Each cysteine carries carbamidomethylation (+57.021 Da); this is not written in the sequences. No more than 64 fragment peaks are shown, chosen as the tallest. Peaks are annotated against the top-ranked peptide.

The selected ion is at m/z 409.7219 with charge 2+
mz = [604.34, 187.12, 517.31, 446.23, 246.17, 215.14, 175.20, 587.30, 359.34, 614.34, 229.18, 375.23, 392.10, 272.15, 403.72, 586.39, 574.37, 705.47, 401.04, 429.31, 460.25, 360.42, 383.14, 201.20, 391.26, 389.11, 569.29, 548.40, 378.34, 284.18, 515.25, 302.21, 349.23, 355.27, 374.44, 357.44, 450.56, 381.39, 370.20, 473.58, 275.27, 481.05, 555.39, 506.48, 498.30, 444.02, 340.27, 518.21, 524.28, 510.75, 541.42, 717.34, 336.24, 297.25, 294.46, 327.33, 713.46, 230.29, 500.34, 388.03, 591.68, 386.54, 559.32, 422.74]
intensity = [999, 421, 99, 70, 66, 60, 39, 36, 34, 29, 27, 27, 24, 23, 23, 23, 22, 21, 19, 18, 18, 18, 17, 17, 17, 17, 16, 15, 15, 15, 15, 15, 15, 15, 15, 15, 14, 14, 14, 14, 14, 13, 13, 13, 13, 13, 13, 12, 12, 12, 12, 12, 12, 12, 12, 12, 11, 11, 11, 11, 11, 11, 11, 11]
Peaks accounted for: y1 +R 175.20, y2 +A 246.17, y3 +E 375.23, y4 +A 446.23, y5 +A 517.31, y6 +S 604.34, y7^2+ +I 359.34, b2 +TI 215.14, y2-NH3 229.18, y6-H2O 586.39, y6-NH3 587.30, a2 187.12, y5 isotope 518.21
Sequence: TISAAEAR
Conf.: 0.99
PTMs: none
Monoisotopic mass: 817.4294 Da
Cleavages seen: 7 of 7
Precursor neutral mass: 817.429 Da

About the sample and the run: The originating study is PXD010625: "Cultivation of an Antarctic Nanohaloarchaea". Recorded for this sample: run type: fraction series; organism: Candidatus Nanohaloarchaeum antarcticus with Halorubrum lacusprofundi (enrichment co-culture); material: cells (whole cell protein extract); extract: SDS-PAGE gel slice, in-gel trypsin digest; fraction: gel slice 95-175 kDa. Enzyme used for proteolysis: trypsin. MS/MS acquired on Orbitrap Fusion Lumos. Fragment m/z values are accurate only to about 0.5.